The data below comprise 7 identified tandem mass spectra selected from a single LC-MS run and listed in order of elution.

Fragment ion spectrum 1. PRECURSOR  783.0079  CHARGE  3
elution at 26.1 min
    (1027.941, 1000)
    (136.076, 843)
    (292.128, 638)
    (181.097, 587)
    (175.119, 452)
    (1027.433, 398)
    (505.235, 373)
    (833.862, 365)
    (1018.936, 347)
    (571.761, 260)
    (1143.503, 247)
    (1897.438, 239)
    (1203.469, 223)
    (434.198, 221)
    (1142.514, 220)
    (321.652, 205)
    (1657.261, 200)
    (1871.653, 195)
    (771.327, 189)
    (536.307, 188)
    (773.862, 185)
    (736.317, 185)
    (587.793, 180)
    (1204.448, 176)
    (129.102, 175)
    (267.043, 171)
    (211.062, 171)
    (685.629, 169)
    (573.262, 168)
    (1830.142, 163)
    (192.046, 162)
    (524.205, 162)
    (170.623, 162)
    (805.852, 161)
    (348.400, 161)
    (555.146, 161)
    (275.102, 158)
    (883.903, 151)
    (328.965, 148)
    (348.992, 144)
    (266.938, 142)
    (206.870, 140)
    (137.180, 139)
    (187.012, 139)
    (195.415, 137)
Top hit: YQSSDVGHEEAPSTSQHAGSDR via the M+2 peak
Confidence in the match: very likely
Mods: none
Chemical formula: C94H141N31O40
Monoisotopic mass: 2343.9952 Da
Fragment annotation: imm Y 136.076 | y1+ 175.119 | b2-NH3+ 275.102 | b2+ 292.128 | y6++ 321.652 | y4+ 434.198 | y5+ 505.235 | y11++ 571.761 | y14++ 736.317 | y20-NH3++ 1018.936 | y20++ 1027.433 | y20++ isotope 1027.941 | y11+ 1142.514

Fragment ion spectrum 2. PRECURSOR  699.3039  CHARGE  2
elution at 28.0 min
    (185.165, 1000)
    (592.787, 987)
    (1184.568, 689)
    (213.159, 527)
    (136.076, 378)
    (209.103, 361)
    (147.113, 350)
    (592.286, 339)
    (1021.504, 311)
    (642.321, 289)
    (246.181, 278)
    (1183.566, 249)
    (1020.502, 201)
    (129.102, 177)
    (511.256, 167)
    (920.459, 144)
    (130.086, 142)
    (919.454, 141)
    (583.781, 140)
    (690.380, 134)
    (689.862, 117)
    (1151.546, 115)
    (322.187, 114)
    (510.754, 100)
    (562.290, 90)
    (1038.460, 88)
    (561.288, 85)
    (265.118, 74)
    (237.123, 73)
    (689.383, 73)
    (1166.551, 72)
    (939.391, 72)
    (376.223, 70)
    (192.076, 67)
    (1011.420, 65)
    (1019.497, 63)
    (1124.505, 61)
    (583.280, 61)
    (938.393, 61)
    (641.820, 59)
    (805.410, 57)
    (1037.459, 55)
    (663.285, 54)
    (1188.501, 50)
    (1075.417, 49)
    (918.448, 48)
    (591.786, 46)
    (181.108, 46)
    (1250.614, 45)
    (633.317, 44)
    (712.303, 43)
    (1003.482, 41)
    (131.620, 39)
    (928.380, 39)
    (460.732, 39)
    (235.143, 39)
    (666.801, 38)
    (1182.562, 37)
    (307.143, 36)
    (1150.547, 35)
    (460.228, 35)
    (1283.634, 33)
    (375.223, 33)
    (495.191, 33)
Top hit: AHIM[+15.9949]TDGFNSC[+57.0215]K via the M+1 peak
Confidence in the match: very likely
Mods: oxidation on M4 and carbamidomethylation on C11
Chemical formula: C57H89N17O20S2
Monoisotopic mass: 1395.5911 Da
Protein: Aminotransferase class I/classII large domain-containing protein (AXG93_4689s1670, A0A176WKI5)
Fragment annotation: y1-H2O+ 129.102 | y1-NH3+ 130.086 | y1+ 147.113 | a2+ 181.108 | b2+ 209.103 | y2+ 307.143 | b3+ 322.187 | y11++ 663.285 | p-CH4SO++ 666.801 | y6+ 712.303 | y8+ 928.380 | y9-CH4SO+ 1011.420 | y9+ 1075.417 | y10-CH4SO+ 1124.505 | y10+ 1188.501

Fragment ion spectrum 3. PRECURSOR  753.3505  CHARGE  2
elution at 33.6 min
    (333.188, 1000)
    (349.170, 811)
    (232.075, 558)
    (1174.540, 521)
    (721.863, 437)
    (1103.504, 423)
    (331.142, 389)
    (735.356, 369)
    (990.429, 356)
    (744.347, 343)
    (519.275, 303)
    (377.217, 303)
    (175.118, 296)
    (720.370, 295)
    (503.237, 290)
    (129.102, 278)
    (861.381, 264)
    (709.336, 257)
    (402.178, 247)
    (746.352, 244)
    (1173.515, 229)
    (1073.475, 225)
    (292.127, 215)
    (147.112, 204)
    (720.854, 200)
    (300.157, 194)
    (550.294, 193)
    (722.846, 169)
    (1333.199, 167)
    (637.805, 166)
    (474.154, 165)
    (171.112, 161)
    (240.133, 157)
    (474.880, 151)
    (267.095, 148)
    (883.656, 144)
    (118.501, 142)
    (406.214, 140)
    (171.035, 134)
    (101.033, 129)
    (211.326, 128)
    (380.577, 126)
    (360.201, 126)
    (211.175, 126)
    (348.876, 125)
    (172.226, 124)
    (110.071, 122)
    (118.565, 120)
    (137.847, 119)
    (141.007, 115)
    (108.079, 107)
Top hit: AC[+57.0215]VALEDKDC[+57.0215]APR via the M+1 peak
Confidence in the match: near certain
Mods: carbamidomethylation on C2 and carbamidomethylation on C10
Chemical formula: C60H101N19O22S2
Monoisotopic mass: 1503.6810 Da
Fragment annotation: y1+ 175.118 | b2+ 232.075 | b3+ 331.142 | b4+ 402.178 | y4+ 503.237 | y6+ 746.352 | y7+ 861.381 | y8+ 990.429 | y9+ 1103.504 | y10+ 1174.540

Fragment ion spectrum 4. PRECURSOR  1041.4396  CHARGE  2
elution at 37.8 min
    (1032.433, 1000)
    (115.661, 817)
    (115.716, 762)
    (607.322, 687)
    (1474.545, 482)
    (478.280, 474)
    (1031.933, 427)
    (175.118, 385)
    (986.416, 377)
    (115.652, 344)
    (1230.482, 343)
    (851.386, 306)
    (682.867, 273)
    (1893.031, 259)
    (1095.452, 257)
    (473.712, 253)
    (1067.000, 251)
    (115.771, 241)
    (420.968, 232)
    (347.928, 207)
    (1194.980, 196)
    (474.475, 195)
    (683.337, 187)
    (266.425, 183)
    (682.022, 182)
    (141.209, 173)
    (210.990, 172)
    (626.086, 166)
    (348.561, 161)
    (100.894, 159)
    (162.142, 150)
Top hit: RAEQQEEDEDEDEGFVR via the M+1 peak
Confidence in the match: very likely
Mods: none
Chemical formula: C83H125N25O38
Monoisotopic mass: 2079.8617 Da
Fragment annotation: y1+ 175.118 | y4+ 478.280 | y5+ 607.322 | y7+ 851.386 | b8+ 986.416 | p-H2O++ 1031.933 | p-NH3++ 1032.433 | y9+ 1095.452 | b10+ 1230.482 | b12+ 1474.545

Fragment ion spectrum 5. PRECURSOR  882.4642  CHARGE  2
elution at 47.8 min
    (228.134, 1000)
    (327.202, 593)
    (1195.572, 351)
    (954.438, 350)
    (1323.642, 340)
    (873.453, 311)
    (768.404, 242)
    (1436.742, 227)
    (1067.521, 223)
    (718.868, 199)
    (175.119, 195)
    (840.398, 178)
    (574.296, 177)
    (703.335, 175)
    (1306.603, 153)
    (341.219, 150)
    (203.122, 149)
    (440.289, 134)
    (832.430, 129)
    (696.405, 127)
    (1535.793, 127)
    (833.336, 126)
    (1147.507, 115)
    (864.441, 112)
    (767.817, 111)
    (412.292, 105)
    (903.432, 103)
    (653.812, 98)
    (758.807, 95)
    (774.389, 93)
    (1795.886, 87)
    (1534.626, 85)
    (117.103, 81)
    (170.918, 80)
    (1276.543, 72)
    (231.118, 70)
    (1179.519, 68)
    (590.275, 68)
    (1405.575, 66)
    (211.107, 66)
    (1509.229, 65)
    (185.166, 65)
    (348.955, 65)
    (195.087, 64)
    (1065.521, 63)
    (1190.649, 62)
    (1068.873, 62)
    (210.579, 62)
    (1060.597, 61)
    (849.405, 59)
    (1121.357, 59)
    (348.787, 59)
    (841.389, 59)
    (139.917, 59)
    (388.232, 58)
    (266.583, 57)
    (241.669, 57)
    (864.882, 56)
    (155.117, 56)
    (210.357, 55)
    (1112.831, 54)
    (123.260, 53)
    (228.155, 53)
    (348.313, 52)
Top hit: VQVIQQINHEGEVNR via the M+1 peak
Confidence in the match: near certain
Mods: none
Chemical formula: C74H123N25O25
Monoisotopic mass: 1761.9122 Da
Protein: Histone-binding protein RBBP4-like N-terminal domain-containing protein (AXG93_939s1020, A0A176VP51)
Fragment annotation: y1+ 175.119 | b2-NH3+ 211.107 | b2+ 228.134 | b3+ 327.202 | int QVI 341.219 | y3+ 388.232 | a4+ 412.292 | b4+ 440.289 | y5+ 574.296 | y11-NH3++ 653.812 | b6+ 696.405 | y6+ 703.335 | y12++ 718.868 | y13++ 768.404 | y14++ 832.430 | y7+ 840.398 | p-NH3++ 873.453 | y8+ 954.438 | b9+ 1060.597 | y9+ 1067.521 | y10+ 1195.572 | y11-NH3+ 1306.603 | y11+ 1323.642 | y12+ 1436.742 | y13+ 1535.793

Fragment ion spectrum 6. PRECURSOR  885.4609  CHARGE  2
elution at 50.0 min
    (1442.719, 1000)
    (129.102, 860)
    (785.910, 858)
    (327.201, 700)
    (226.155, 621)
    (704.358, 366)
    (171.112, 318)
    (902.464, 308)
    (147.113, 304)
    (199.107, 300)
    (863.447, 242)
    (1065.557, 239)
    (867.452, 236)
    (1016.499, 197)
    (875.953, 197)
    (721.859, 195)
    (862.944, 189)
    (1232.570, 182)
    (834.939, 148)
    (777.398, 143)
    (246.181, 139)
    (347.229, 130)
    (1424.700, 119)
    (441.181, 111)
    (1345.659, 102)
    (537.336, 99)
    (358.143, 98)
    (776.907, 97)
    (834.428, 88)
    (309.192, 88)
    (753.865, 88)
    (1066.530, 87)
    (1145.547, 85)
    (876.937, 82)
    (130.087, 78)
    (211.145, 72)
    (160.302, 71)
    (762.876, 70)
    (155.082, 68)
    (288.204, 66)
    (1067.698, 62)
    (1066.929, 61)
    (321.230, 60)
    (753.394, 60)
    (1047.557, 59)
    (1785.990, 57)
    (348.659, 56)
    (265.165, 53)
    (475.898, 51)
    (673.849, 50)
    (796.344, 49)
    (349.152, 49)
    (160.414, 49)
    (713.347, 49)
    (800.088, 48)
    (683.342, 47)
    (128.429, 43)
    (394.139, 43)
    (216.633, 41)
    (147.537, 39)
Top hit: TPKPLSENPTPMETVK via the M+1 peak
Confidence in the match: near certain
Mods: none
Chemical formula: C77H129N19O26S
Monoisotopic mass: 1767.9077 Da
Protein: Uncharacterized protein (AXG93_3017s1510, A0A176WGM4)
Fragment annotation: y1-H2O+ 129.102 | y1-NH3+ 130.087 | y1+ 147.113 | a2+ 171.112 | b2+ 199.107 | int PL 211.145 | int PK 226.155 | y2+ 246.181 | b3-H2O+ 309.192 | b3+ 327.201 | y3+ 347.229 | int PME 358.143 | b5+ 537.336 | y6+ 704.358 | y13-NH3++ 713.347 | y13++ 721.859 | b14-NH3++ 753.865 | y14-H2O++ 776.907 | y14-NH3++ 777.398 | y14++ 785.910 | y15++ 834.428 | b8+ 867.452 | p-H2O++ 875.953 | y8+ 902.464 | y9+ 1016.499 | b10-H2O+ 1047.557 | b10+ 1065.557 | y10+ 1145.547 | y11+ 1232.570 | y12+ 1345.659 | y13-H2O+ 1424.700 | y13+ 1442.719

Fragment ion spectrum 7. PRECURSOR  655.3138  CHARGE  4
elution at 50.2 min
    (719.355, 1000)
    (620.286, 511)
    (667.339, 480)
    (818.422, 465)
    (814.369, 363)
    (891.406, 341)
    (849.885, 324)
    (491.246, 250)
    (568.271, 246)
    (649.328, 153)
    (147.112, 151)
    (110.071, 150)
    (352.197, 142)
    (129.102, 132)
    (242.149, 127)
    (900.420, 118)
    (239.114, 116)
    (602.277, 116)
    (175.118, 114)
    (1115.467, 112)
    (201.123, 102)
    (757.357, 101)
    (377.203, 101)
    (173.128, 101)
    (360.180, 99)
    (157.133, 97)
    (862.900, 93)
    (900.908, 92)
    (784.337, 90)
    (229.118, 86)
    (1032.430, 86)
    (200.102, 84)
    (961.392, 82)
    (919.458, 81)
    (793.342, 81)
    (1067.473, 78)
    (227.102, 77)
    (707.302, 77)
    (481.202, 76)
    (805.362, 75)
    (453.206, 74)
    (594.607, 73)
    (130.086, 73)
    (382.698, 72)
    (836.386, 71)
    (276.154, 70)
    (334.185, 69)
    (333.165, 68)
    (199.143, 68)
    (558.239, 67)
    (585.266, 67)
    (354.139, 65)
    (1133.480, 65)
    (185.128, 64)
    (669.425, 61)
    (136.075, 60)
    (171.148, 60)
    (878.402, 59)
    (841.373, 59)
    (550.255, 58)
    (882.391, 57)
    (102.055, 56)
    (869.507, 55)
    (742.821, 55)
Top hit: LTHTDVPEEDRYGNATVVENTEK via the M+1 peak
Confidence in the match: near certain
Mods: none
Chemical formula: C110H173N31O43
Monoisotopic mass: 2616.2304 Da
Protein: Activator of Hsp90 ATPase AHSA1-like N-terminal domain-containing protein (AXG93_4022s1090, A0A176VZB0)
Fragment annotation: imm E 102.055 | imm H 110.071 | y1-H2O+ 129.102 | y1-NH3+ 130.086 | imm Y 136.075 | y1+ 147.112 | int VV-CO 171.148 | int TV-CO 173.128 | int VV 199.143 | int TV 201.123 | int PE 227.102 | int VE 229.118 | int TH 239.114 | y2+ 276.154 | b3-H2O+ 334.185 | b3+ 352.197 | int HTD 354.139 | y6++ 360.180 | y3+ 377.203 | b7++ 382.698 | int HTDV 453.206 | y4+ 491.246 | b5-H2O+ 550.255 | b5+ 568.271 | y5-H2O+ 602.277 | y5+ 620.286 | b6-H2O+ 649.328 | b6+ 667.339 | y6+ 719.355 | b13++ 757.357 | b14-H2O++ 805.362 | b14++ 814.369 | y7+ 818.422 | b15-NH3++ 841.373 | b15++ 849.885 | y15++ 862.900 | b16-H2O++ 891.406 | b16++ 900.420 | y8+ 919.458

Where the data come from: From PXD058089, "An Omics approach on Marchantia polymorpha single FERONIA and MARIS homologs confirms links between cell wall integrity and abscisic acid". Sample from Marchantia polymorpha. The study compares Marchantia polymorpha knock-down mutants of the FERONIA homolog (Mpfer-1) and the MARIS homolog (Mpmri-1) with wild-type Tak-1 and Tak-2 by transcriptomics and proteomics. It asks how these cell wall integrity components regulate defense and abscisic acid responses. Sample details: run type: fraction series; material: thallus with rhizoids; pooled conditions: Tak-1, Tak-2, Mpfer-1, Mpmri-1; extract: strong cation exchange fractionation; fraction: SCX fraction 7. The enzyme used for digestion was trypsin. Mass spectrometer Q Exactive Plus, fragmentation HCD.